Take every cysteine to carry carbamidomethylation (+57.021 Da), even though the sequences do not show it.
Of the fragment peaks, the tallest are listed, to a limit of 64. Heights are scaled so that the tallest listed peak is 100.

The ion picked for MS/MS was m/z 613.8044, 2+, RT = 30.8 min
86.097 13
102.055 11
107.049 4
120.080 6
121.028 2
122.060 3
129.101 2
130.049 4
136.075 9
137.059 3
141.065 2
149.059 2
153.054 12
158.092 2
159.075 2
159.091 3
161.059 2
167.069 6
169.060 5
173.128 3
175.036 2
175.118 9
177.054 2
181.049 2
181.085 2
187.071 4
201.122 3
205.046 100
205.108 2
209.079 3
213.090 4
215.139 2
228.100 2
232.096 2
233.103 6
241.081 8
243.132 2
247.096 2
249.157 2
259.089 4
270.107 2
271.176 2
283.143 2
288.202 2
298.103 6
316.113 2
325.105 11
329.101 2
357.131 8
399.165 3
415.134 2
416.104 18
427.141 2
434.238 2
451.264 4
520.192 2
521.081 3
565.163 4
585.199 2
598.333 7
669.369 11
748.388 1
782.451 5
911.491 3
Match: EGEELAFYLR (almost certain, 99%)
Molecular formula: C56H83N13O18 | Calculated monoisotopic mass: 1225.5979 Da | Error: -3.0 ppm | Bond coverage: 8 of 9 | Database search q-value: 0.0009 | Protein: Small ribosomal subunit protein eS8A (RPS8A, P0CX39) | Position in protein: 185-194 | Protein's organism: Saccharomyces cerevisiae | Order not fixed by the main ion series: E1-G2
Explained peaks: 86.097: imm. L/I, 102.055: a1, 120.080: imm. F, 136.075: imm. Y, 158.092: y1-NH3, 159.075: a2, 169.060: b2-H2O, 175.118: y1, 187.071: b2, 271.176: y2-NH3, 288.202: y2, 298.103: b3-H2O, 316.113: b3, 427.141: b4-H2O, 434.238: y3-NH3, 451.264: y3, 598.333: y4, 669.369: y5, 782.451: y6, 911.491: y7

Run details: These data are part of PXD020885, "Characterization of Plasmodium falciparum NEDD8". Sample species: Saccharomyces cerevisiae. The sample: strain: BY4741; material: anti-HA immunoprecipitate of cell lysate; genotype: rub1 deletion expressing HA-tagged P. falciparum NEDD8; treatment: anti-HA immunoprecipitation; medium: YPD; extract: in-gel tryptic digest. Proteins were proteolysed with trypsin. Which instrument and fragmentation? Q Exactive HF and HCD.